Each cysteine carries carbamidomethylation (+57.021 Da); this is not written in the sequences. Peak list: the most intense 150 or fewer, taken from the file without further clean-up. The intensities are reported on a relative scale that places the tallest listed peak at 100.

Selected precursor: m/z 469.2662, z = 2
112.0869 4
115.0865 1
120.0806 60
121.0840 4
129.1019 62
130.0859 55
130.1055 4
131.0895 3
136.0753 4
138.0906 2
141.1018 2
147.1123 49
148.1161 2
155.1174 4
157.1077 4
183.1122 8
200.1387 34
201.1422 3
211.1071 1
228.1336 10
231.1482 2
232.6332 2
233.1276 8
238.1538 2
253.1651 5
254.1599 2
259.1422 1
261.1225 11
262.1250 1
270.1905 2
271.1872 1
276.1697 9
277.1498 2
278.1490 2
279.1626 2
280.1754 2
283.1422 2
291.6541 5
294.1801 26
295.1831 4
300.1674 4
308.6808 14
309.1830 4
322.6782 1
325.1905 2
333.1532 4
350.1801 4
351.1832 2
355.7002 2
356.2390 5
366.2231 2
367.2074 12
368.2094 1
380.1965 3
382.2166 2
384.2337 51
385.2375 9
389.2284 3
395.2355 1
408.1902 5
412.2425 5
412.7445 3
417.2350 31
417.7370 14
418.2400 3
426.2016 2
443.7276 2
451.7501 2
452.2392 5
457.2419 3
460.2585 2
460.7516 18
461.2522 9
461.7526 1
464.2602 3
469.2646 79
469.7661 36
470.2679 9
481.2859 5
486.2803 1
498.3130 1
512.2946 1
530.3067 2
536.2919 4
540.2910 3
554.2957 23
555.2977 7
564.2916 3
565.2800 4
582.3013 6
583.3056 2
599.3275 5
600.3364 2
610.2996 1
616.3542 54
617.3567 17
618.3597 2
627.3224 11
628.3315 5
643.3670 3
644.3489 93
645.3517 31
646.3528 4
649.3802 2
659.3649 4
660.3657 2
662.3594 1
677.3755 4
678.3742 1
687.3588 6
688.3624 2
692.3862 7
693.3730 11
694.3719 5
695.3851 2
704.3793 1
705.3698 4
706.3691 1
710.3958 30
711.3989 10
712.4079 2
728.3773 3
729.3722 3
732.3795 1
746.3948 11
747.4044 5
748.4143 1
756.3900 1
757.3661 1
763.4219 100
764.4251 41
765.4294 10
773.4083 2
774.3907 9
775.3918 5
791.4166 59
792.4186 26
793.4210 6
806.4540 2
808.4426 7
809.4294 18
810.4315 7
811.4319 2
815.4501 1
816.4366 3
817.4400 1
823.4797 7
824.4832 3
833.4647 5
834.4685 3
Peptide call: NLRPYFK
Reliability: 0.99
Mods: none
Intensity explained: 80%
Cleavages seen: 6 of 6
Neutral mass: 936.518 Da
Residues whose order the peaks leave open: none
Fragment matches: 147.1123: y1; 294.1801: y2; 457.2419: y3; 554.2957: y4; 710.3958: y5; 355.7002: y5 2+; 823.4797: y6; 412.2425: y6 2+; 228.1336: b2; 384.2337: b3; 481.2859: b4; 644.3489: b5; 322.6782: b5 2+; 791.4166: b6; 129.1019: y1-H2O; 130.0859: y1-NH3; 276.1697: y2-H2O; 693.3730: y5-NH3; 806.4540: y6-NH3; 211.1071: b2-NH3; 366.2231: b3-H2O; 367.2074: b3-NH3; 464.2602: b4-NH3; 232.6332: b4-NH3 2+; 627.3224: b5-NH3; 773.4083: b6-H2O; 774.3907: b6-NH3; 200.1387: a2; 356.2390: a3; 616.3542: a5; 763.4219: a6; 460.2585: precursor-H2O 2+; 460.7516: precursor-NH3 2+; 469.2646: precursor 2+; 233.1276: internal PY-CO; 254.1599: internal RP; 261.1225: internal PY; 270.1905: internal LR; 408.1902: internal PYF; 530.3067: internal LRPY; 564.2916: internal RPYF; 112.0869: imm R-NH3; 120.0806: imm F; 136.0753: imm Y; 121.0840: imm F iso1; 130.1055: y1-H2O iso1; 131.0895: y1-NH3 iso1; 148.1161: y1 iso1; 201.1422: a2 iso1; 262.1250: internal PY iso1; 295.1831: y2 iso1; 368.2094: b3-NH3 iso1; 385.2375: b3 iso1; 412.7445: y6 2+ iso1; 461.2522: precursor-NH3 2+ iso1; 461.7526: precursor-NH3 2+ iso2; 469.7661: precursor 2+ iso1; 470.2679: precursor 2+ iso2; 555.2977: y4 iso1; 617.3567: a5 iso1; 618.3597: a5 iso2; 628.3315: b5-NH3 iso1; 645.3517: b5 iso1; 646.3528: b5 iso2; 694.3719: y5-NH3 iso1; 711.3989: y5 iso1; 712.4079: y5 iso2; 764.4251: a6 iso1; 765.4294: a6 iso2; 775.3918: b6-NH3 iso1; 792.4186: b6 iso1; 793.4210: b6 iso2; 824.4832: y6 iso1

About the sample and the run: The sample was sourced from Homo sapiens. Proteolysis was carried out with trypsin. The fragments were produced by HCD.